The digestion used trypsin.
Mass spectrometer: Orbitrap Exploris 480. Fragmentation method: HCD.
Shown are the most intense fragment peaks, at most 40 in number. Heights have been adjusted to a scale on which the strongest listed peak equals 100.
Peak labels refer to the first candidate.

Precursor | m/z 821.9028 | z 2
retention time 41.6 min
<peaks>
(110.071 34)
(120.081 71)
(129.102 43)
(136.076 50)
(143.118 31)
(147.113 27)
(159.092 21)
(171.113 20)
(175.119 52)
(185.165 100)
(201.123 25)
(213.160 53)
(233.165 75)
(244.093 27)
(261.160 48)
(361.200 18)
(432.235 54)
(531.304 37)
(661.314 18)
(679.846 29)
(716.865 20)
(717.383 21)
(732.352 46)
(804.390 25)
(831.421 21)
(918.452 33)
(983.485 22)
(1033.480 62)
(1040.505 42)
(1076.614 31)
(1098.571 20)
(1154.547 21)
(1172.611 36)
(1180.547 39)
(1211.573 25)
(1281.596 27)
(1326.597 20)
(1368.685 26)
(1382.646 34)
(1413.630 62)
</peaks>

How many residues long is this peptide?
Peptide length = 15 residues.

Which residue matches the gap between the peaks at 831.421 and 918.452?
gap=87.031; residue=serine (S); residue mass=87.032

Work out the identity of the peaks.
y1	147.113
y6	661.314
y7	732.352
y8	831.421
y9	918.452
y10	1033.480
y11	1180.547
y12	1281.596
y13	1382.646
b2	261.160
y1-H2O	129.102
a2	233.165
imm F	120.081

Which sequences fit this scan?
* IFTTFDSVAQDAAEK	secure

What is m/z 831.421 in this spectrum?
Peak at m/z 831.421, assigned y8: the last 8 residues (VAQDAAEK), charge 1+.